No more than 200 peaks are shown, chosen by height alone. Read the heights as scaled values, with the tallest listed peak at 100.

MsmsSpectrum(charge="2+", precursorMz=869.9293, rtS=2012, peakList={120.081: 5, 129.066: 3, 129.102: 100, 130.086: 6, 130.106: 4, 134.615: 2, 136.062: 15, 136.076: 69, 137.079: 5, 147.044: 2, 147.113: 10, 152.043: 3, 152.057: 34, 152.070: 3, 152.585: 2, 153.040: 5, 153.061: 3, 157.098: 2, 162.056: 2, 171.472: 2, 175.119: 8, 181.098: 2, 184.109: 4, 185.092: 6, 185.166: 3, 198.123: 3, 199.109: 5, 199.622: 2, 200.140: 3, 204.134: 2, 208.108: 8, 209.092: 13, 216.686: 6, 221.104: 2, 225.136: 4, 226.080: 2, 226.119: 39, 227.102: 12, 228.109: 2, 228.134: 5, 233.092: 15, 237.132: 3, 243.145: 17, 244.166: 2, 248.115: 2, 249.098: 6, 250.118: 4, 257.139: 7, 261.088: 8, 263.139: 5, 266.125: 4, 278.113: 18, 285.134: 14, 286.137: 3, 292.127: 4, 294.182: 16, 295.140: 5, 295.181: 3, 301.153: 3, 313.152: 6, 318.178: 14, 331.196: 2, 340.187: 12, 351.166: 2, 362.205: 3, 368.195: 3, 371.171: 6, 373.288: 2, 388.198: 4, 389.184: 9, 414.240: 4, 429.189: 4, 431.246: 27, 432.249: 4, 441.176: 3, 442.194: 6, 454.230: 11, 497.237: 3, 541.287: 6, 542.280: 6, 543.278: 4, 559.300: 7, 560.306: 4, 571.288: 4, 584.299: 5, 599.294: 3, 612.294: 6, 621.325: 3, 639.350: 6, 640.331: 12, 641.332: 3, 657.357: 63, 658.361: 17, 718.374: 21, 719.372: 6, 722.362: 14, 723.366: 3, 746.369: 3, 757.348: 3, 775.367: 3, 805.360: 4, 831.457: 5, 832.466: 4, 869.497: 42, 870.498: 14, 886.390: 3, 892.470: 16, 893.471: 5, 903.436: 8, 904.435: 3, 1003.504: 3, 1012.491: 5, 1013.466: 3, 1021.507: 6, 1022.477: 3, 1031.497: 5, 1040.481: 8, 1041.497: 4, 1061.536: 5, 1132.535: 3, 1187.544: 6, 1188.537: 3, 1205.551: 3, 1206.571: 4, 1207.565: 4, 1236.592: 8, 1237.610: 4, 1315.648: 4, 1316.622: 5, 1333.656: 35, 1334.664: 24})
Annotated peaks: 147.113 y1, 294.182 y2, 431.246 y3, 559.300 y4, 722.362 y5, 892.470 y7, 1021.507 y8, 1236.592 y10, 1333.656 y11, 278.113 b2, 129.102 y1-H2O, 130.086 y1-NH3, 541.287 y4-H2O, 542.280 y4-NH3, 1003.504 y8-H2O, 1132.535 y9-NH3, 1315.648 y11-H2O, 1316.622 y11-NH3, 261.088 b2-NH3, 388.198 b3-H2O, 389.184 b3-NH3, 886.390 b8-H2O, 250.118 a2, 295.140 int PSQ-H2O, 313.152 int PSQ, 429.189 int YQH, 442.194 int PSQE, 120.081 immonium F, 136.076 immonium Y, 130.106 y1-H2O+i, 137.079 immonium Y+i, 432.249 y3+i, 560.306 y4+i, 723.366 y5+i, 893.471 y7+i, 1334.664 y11+i
Sequence: YNKPSQEGLYQHFK, probability 0.99
Modified residues: none
Calculated mass: 1737.8475 Da
Precursor error: -2.0 ppm
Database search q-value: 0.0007
Protein match: 4-hydroxy-tetrahydrodipicolinate synthase (dapA, B4EY78)
Observed mass: 1737.844 Da
Order taken from the database: Y1-N2, S5-Q6, G8-L9

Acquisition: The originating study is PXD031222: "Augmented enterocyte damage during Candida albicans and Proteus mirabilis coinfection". Species listed for the study: Candida albicans and Proteus mirabilis HI4320. Pellets were bead-beaten in SDS lysis buffer; supernatants were concentrated on C4 SPE. Proteins were reduced, alkylated, acetone-precipitated and digested with trypsin/LysC. Nano-LC on a 50 cm C18 column, positive ESI, Q Exactive HF data-dependent Top15 HCD, label-free. Sample conditions: strain: HI4320; medium: KBM cell culture medium; treatment: none (unconditioned medium); time: 5 h. Enzyme used for proteolysis: trypsin. Recorded on Q Exactive HF.